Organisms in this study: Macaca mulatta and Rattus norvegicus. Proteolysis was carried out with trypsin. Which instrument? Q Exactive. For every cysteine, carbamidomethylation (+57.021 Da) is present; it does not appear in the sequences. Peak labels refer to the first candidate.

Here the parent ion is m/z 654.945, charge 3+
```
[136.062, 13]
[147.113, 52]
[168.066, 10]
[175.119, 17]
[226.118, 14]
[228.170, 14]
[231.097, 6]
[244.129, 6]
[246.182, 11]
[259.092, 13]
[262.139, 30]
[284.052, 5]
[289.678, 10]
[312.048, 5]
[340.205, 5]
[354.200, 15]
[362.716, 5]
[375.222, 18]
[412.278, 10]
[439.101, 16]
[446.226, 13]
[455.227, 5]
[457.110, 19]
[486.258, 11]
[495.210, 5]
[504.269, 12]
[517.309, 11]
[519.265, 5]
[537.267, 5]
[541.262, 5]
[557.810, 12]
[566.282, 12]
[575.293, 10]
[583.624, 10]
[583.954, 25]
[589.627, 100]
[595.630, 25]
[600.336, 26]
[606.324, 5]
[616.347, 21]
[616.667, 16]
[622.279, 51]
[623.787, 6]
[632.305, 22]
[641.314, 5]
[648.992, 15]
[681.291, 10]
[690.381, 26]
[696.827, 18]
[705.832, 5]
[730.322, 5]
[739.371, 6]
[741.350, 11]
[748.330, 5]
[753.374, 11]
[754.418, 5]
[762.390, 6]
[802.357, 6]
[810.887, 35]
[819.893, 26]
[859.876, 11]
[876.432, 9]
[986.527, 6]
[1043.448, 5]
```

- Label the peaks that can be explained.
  {"y1 +K": 147.113, "y2 +D": 262.139, "y3 +L": 375.222, "y4 +E": 504.269, "y6 +ED": 748.330, "y7 +K": 876.432, "b3 +VRR": 412.278, "y2-H2O": 244.129, "y4-H2O": 486.258, "y6-H2O": 730.322, "b5-H3PO4++": 289.678, "b6-H3PO4++": 354.200, "b8-H3PO4++": 495.210, "b10-H3PO4++": 623.787, "b11-H3PO4++": 681.291, "b13-H3PO4++": 802.357, "b14-H3PO4++": 859.876, "parent-H3PO4+++": 622.279}

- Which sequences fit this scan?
  #1 VRRPS[+79.9663]ES[+79.9663]DKEDELDK, probability 99%

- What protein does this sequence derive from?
  A-kinase anchoring protein 12 (AKAP12, F7FKM0, Macaca mulatta), residues 623 to 637; number of other genes with the same peptide: 1.

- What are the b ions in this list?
  b3.

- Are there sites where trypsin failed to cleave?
  The chain stayed uncut after R2 and K9, which makes 2.